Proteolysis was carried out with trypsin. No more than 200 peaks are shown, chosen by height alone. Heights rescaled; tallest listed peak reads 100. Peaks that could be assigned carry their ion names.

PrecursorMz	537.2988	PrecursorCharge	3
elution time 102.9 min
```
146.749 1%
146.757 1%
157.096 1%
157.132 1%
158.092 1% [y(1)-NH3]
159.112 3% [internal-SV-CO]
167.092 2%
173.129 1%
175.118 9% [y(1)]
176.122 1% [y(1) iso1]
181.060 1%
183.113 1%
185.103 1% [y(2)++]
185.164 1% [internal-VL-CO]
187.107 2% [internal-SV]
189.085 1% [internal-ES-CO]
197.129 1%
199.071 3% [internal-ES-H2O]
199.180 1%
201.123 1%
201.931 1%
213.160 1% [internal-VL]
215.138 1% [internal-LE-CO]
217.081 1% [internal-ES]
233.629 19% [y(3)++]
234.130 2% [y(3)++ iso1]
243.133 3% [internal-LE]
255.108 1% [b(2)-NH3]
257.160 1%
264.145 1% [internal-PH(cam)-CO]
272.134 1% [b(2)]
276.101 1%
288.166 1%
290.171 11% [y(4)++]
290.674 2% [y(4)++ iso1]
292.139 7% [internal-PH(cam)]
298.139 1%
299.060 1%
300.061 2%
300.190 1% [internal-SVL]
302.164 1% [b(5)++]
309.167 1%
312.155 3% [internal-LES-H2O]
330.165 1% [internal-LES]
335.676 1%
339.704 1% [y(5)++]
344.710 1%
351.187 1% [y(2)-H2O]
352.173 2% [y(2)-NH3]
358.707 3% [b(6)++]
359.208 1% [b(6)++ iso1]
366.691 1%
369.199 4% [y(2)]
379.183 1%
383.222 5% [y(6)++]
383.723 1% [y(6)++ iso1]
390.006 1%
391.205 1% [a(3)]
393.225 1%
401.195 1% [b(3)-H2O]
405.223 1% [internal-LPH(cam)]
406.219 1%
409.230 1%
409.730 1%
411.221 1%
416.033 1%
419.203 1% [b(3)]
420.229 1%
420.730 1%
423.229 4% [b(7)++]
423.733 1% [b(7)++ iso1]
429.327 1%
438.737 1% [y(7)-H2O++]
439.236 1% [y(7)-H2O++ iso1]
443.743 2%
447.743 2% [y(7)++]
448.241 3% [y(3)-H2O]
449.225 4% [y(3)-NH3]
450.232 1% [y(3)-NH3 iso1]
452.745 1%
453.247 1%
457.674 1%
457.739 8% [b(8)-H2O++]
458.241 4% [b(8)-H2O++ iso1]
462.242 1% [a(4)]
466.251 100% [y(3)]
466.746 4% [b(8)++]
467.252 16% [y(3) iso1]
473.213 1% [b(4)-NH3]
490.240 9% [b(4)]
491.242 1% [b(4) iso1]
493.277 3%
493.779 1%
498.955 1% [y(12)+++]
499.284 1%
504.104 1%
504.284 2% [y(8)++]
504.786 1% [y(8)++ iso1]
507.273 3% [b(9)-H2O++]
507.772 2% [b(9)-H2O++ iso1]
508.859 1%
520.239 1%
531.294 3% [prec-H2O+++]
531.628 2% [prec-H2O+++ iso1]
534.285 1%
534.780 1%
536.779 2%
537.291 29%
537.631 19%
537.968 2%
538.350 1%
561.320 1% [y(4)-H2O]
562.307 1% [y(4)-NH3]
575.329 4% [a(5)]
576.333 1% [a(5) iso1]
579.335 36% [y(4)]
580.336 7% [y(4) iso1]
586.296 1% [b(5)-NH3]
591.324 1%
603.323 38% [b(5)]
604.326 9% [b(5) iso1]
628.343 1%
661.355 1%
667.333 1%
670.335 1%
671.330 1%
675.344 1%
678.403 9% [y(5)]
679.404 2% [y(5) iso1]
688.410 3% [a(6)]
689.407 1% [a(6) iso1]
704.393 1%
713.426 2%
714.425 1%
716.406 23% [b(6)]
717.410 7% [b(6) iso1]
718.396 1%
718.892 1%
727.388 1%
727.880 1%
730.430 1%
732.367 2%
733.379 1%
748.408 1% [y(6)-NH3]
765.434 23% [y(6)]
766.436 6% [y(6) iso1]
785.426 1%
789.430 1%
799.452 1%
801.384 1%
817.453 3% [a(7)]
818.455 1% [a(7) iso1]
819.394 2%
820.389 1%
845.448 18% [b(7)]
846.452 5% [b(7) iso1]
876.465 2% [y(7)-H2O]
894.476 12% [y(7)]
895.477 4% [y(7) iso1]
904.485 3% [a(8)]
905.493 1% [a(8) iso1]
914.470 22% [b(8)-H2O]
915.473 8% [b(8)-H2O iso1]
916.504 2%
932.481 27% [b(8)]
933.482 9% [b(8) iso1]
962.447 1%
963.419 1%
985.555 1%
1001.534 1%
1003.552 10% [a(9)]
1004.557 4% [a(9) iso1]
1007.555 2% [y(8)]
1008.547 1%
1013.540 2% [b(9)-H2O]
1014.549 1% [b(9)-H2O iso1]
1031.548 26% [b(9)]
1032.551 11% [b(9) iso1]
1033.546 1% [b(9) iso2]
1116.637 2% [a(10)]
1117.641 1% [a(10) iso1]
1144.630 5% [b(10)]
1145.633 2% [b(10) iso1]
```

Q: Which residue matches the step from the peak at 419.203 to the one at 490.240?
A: The separation is 71.037, consistent with alanine (A) at residue mass 71.037.

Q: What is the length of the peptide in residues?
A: 13 residues long.

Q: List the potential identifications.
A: DRFAILESVLPH(cam)R
How sure: high, 90%